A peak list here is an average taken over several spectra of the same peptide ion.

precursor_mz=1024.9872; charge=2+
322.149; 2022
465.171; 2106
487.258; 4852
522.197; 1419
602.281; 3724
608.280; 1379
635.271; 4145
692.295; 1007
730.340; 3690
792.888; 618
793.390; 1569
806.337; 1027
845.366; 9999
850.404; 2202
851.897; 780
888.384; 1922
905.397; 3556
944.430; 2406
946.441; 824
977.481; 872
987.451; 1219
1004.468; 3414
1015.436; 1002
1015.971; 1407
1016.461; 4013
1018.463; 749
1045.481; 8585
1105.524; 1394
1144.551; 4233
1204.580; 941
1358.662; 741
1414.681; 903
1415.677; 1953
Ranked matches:
  WYN[+0.9840]GIGNVVTVDQDPNTR (confident, 99%)
Modified residues: deamidation on N3
Elemental formula: C89H133N25O31
Matched intensity: 88%
Backbone bonds with an ion: 13 of 17
Fragment annotation: {"322.149": "a(2)", "465.171": "b(3)", "487.258": "y(4)", "522.197": "b(4)", "602.281": "y(5)", "635.271": "b(5)", "692.295": "b(6)", "730.340": "y(6)", "792.888": "y(15) 2+", "806.337": "b(7)", "845.366": "y(7)", "850.404": "y(16) 2+", "888.384": "b(8)-NH3", "905.397": "b(8)", "944.430": "y(8)", "987.451": "b(9)-NH3", "1004.468": "b(9)", "1015.971": "parent-H2O 2+", "1016.461": "parent-NH3 2+", "1045.481": "y(9)", "1105.524": "b(10)", "1144.551": "y(10)", "1204.580": "b(11)", "1414.681": "y(13)"}

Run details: The biological source of the sample is Zea mays. Peptide fragmentation: CID.